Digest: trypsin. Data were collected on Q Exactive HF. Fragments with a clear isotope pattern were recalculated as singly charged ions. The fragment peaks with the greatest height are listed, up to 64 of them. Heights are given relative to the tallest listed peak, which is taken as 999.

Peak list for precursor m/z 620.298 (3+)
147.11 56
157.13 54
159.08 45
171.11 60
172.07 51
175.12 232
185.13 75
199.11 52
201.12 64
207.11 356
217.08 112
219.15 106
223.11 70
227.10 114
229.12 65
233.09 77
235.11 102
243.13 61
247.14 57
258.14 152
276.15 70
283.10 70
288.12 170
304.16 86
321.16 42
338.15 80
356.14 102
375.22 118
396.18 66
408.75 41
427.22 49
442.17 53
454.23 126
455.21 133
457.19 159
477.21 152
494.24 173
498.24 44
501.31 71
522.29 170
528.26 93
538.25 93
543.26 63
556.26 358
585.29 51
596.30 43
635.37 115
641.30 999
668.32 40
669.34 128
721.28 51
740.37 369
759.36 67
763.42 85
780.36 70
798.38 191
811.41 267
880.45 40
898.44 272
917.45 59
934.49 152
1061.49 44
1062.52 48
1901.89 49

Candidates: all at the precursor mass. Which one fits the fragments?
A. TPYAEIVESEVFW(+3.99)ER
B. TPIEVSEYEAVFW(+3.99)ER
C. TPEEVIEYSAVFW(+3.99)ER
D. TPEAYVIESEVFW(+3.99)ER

C = TPEEVIEYSAVFW(+3.99)ER. Matched b and y ions per candidate: 7 for A, 8 for B, 14 for C and 7 for D.

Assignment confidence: 90%
Peak assignments:
175.12 → y1
304.16 → y2
494.24 → y3
641.30 → y4
321.16 → y4^2
740.37 → y5
811.41 → y6
898.44 → y7
1061.49 → y8
199.11 → b2
457.19 → b4
556.26 → b5
669.34 → b6
798.38 → b7
477.21 → y3-17
538.25 → b5-18
171.11 → a2
528.26 → a5
159.08 → SA internal
201.12 → EV-28 internal
219.15 → VF-28 internal
227.10 → PE internal
229.12 → EV internal
243.13 → IE internal
247.14 → VF internal
258.14 → SAV internal
338.15 → FW(+3.99) internal
356.14 → PEE internal
455.21 → PEEV internal